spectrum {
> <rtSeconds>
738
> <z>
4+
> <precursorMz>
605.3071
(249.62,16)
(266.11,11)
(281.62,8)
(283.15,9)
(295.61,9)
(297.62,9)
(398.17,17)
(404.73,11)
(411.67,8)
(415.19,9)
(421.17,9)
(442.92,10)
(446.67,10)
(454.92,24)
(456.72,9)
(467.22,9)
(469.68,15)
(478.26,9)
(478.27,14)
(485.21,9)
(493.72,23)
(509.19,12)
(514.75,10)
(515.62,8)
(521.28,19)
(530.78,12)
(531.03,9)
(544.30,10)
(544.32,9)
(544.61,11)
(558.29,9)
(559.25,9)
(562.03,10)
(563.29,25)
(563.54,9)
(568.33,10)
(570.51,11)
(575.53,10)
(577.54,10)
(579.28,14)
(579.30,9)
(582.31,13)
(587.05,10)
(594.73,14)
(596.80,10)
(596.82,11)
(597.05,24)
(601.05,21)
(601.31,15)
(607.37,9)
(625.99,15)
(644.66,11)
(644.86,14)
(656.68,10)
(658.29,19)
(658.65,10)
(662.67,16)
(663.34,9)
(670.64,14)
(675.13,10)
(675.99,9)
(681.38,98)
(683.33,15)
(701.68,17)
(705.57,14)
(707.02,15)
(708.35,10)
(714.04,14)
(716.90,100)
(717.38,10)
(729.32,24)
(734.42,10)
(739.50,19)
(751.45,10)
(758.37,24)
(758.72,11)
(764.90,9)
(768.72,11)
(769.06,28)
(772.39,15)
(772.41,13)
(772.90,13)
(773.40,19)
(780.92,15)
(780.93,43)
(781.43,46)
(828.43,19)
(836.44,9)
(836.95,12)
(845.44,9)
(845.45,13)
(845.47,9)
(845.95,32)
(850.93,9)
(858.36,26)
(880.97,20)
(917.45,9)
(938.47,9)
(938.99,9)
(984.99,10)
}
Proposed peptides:
1. NGKDQDAEQAPEYRGRTELLK	99%
Calculated monoisotopic mass: 2417.1935 Da; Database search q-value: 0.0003; Source protein: Myelin-oligodendrocyte glycoprotein (Mog, Q61885); Position in protein: 81-101; Protein's organism: Mus musculus; Observed mass: 2417.199 Da; Order not shown by the fragments: G2-K3, P11-E12, Y13-K21
Fragment ions: 398.17 (b4-NH3), 415.19 (b4), 421.17 (b8-NH3²⁺), 478.27 (y12³⁺), 485.21 (b9-NH3²⁺), 493.72 (b9²⁺), 568.33 (y9²⁺), 601.05 (parent-NH3⁴⁺), 601.31 (parent-NH3⁴⁺ iso1), 625.99 (y16³⁺), 658.29 (b6), 681.38 (y11²⁺), 707.02 (y18³⁺), 716.90 (y12²⁺), 729.32 (b7), 768.72 (y20³⁺), 769.06 (y20³⁺ iso1), 772.41 (y13-NH3²⁺), 780.93 (y13²⁺), 781.43 (y13²⁺ iso1), 836.44 (y14-H2O²⁺), 836.95 (y14-NH3²⁺), 845.45 (y14²⁺), 858.36 (b8), 880.97 (y15²⁺), 938.47 (y16²⁺)

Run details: The sample under study is from Mus musculus. The sample: material: hippocampus; extract: endogenous peptide extract. Digestion protocol: none (no protease). MS used: timsTOF HT.